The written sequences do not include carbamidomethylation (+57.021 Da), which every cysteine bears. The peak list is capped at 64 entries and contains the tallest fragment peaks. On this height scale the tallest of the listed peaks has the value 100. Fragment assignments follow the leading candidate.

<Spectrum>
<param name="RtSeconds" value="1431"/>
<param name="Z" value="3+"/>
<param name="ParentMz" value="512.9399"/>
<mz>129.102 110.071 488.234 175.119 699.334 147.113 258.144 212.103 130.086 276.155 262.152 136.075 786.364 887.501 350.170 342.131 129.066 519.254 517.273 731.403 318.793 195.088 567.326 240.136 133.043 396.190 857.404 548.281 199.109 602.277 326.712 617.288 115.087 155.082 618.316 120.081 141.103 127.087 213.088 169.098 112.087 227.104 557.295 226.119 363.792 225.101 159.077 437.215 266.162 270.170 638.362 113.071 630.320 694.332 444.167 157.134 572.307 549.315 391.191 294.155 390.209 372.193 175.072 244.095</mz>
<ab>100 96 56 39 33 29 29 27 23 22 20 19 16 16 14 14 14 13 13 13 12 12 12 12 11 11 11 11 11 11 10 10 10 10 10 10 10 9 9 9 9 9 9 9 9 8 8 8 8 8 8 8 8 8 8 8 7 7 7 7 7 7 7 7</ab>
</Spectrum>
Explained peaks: 110.071: Imm-H | 129.102: y(1)-H2O | 130.086: y(1)-NH3 | 147.113: y(1) | 258.144: y(2)-H2O | 266.162: b(2) | 276.155: y(2) | 342.131: int. PDE | 350.170: y(6)^2 | 396.190: int. SPNP | 437.215: b(4)-NH3 | 488.234: y(4) | 549.315: b(5)-H2O | 567.326: b(5) | 602.277: y(5) | 699.334: y(6) | 786.364: y(7) | 857.404: y(8)
Ranking: {"KHSTILASPNPDEK": "confident, 99%"}
Modified residues: none; Error: +2.3 ppm; Backbone bonds with an ion: 9 of 13; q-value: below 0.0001; Protein: Syntaxin-1A (STX1A, G1TDF1); Organism: Oryctolagus cuniculus; Measured neutral mass: 1535.798 Da
Probable second peptide in the scan: HGVIVAADSR (2+), giving 175.119: y(1) | 195.088: b(2) | 262.152: y(2) | 294.155: b(3) | 519.254: y(5) | 731.403: y(7) | 887.501: y(9)

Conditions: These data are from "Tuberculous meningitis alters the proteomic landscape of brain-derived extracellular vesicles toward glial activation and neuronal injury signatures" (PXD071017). The sample comes from Oryctolagus cuniculus. Sample conditions: material: brain-derived extracellular vesicles. Digestion enzyme: trypsin. The peptides were measured on Orbitrap Exploris 240.